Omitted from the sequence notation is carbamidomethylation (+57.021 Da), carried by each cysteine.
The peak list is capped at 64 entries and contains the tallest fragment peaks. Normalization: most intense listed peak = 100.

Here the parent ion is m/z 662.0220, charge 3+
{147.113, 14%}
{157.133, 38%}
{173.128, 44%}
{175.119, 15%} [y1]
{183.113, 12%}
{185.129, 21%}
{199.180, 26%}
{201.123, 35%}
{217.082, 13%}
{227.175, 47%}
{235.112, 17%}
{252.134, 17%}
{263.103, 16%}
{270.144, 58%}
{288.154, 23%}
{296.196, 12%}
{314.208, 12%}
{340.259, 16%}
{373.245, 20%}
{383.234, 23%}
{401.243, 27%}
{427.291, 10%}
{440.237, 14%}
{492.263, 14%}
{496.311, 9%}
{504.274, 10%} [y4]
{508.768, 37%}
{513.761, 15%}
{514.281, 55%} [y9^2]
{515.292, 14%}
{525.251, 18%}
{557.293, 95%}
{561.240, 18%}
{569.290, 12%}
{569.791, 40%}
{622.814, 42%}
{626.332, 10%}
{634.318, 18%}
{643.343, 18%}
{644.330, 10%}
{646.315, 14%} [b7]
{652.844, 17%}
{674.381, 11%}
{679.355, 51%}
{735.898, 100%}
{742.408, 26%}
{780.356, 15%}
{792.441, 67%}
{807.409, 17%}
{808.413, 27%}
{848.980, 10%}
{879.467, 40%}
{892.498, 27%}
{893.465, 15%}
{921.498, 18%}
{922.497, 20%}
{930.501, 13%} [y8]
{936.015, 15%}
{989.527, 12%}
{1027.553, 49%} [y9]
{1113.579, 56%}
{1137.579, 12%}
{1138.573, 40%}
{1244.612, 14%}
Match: FAAAN[+0.9840]GIPTIPGQQLVTER, 0.70
Observed mass: 1983.044 Da

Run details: Source species: Bos taurus. The protease here was trypsin. The mass spectrometer used was Q Exactive, with HCD as the fragmentation method.